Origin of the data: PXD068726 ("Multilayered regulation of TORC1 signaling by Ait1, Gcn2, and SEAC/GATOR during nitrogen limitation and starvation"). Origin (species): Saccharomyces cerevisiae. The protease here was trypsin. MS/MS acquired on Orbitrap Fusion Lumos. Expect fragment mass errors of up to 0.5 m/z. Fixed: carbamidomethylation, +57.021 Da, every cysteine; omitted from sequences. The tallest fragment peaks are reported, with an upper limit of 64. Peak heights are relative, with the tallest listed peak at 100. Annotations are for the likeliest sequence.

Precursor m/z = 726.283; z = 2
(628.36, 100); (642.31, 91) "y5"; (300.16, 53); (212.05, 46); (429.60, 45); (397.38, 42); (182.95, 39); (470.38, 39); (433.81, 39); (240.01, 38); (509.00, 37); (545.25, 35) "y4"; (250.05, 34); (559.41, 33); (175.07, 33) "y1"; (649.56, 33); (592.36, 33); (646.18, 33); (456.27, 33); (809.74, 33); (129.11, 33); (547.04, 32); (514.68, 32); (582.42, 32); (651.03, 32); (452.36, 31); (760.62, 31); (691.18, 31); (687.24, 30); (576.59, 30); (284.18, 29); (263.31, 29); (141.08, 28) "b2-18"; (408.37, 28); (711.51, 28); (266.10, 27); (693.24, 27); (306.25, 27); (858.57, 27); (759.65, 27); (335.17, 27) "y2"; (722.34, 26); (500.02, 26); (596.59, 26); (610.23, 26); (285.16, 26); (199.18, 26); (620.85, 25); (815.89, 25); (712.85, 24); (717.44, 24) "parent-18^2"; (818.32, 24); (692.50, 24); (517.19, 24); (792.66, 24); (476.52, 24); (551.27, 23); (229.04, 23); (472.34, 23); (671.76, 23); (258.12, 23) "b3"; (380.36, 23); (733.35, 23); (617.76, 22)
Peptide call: ASVS[+79.9663]AM[+15.9949]S[+79.9663]PPLCR
Assignment confidence: tentative
Runners-up: AS[+79.9663]VSAM[+15.9949]S[+79.9663]PPLCR [tentative]
Same sequence; the site is what is uncertain.
Source protein: Vacuolar basic amino acid transporter VSB1 (VSB1, P53273)